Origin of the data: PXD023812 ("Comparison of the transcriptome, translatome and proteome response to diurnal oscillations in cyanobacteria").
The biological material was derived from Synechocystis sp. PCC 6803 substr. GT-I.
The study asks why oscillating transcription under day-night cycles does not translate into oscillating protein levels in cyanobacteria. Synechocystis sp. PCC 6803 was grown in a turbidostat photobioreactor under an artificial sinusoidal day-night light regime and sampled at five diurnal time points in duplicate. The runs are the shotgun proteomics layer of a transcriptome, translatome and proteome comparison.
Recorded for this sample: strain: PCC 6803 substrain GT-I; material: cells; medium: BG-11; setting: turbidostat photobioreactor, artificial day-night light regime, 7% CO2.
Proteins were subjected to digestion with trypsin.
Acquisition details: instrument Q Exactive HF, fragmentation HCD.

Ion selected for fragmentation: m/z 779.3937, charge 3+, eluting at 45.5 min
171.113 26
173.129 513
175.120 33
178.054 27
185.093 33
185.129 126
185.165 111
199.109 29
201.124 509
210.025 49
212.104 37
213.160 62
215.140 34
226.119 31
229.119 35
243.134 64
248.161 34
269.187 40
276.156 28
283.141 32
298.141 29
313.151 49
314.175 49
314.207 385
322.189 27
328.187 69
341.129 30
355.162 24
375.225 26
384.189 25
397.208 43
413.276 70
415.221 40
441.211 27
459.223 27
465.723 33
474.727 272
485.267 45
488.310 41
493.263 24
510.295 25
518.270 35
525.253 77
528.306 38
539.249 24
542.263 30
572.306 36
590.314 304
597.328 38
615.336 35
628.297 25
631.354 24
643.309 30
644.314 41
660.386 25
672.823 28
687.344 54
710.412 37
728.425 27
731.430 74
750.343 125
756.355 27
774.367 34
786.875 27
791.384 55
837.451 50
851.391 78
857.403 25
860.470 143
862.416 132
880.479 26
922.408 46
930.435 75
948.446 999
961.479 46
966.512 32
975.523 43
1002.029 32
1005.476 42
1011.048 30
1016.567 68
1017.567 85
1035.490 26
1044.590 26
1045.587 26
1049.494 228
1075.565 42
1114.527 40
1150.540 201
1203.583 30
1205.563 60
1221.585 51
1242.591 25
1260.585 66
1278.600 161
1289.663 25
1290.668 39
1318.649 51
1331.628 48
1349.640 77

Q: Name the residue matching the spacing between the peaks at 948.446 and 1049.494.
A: The spacing of 101.048 matches threonine (T), whose residue mass is 101.048.

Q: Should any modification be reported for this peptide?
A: Yes. On the peptide: carbamidomethylation on C18.

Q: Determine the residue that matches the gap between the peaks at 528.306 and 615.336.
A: Subtraction gives 87.030, which matches the residue mass of serine (S) (87.032).

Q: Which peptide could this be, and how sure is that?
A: SILVDSISTAAGATTPTC[Carbamidomethyl]PSGTTK - 0.99

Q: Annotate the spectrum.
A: 248.161: y2 | 493.263: y5 | 590.314: y6 | 750.343: y7 | 851.391: y8 | 948.446: y9 | 474.727: y9²⁺ | 1049.494: y10 | 525.253: y10²⁺ | 1150.540: y11 | 1221.585: y12 | 1278.600: y13 | 1349.640: y14 | 201.124: b2 | 314.207: b3 | 413.276: b4 | 528.306: b5 | 615.336: b6 | 728.425: b7 | 572.306: y6-H2O | 930.435: y9-H2O | 465.723: y9-H2O²⁺ | 1260.585: y13-H2O | 1331.628: y14-H2O | 510.295: b5-H2O | 597.328: b6-H2O | 710.412: b7-H2O | 173.129: a2 | 171.113: int(TP-CO) | 185.093: int(PS) | 185.165: int(LV-CO) | 199.109: int(TP) | 213.160: int(LV) | 328.187: int(LVD) | 415.221: int(LVDS)

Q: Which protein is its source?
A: Slr1931 protein (slr1931, P74483), residues 153 to 176.